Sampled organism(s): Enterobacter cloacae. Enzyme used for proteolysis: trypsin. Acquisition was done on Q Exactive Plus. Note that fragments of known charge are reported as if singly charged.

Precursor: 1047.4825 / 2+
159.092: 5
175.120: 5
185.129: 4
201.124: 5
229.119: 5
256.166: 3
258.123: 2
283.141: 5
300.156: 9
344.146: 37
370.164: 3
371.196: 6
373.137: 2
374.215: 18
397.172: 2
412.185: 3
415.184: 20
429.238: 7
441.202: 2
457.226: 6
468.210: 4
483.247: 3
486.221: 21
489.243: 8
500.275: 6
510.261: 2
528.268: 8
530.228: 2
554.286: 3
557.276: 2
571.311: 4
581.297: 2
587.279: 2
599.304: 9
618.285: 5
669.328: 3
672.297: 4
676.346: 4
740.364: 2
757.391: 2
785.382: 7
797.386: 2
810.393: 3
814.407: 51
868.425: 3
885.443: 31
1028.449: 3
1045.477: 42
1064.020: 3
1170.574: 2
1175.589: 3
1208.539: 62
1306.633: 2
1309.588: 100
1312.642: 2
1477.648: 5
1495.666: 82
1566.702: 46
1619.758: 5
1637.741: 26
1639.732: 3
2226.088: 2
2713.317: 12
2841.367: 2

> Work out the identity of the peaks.
175.120 -> y1 | 374.215 -> y3 | 489.243 -> y4 | 618.285 -> y5 | 814.407 -> y7 | 885.443 -> y8 | 1045.477 -> y9 | 1208.539 -> y10 | 1309.588 -> y11 | 1495.666 -> y12 | 1566.702 -> y13 | 1637.741 -> y14 | 229.119 -> b2 | 344.146 -> b3 | 457.226 -> b4 | 528.268 -> b5 | 599.304 -> b6 | 785.382 -> b7 | 797.386 -> y7-NH3 | 1028.449 -> y9-NH3 | 1477.648 -> y12-H2O | 510.261 -> b5-H2O | 581.297 -> b6-H2O | 868.425 -> b8-H2O | 201.124 -> a2 | 429.238 -> a4 | 500.275 -> a5 | 571.311 -> a6 | 757.391 -> a7 | 185.129 -> internal IA | 256.166 -> internal IAA | 258.123 -> internal AW | 300.156 -> internal DIA | 371.196 -> internal DIAA | 373.137 -> internal EDQ | 415.184 -> internal DDIA | 441.202 -> internal PVED | 159.092 -> imm W

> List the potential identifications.
1. LDDIAAWTYC(+57.02)APVEDQAR | 0.99

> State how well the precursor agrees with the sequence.
The mass error is -0.9 ppm, as the calculated m/z is 1047.4835.

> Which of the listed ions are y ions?
y1, y3, y4, y5, y7, y8, y9, y10, y11, y12, y13 and y14.

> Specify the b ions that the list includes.
b2, b3, b4, b5, b6 and b7.

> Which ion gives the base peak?
The ion y11 accounts for m/z 1309.588: the last 11 residues (TYCAPVEDQAR), charge 1+.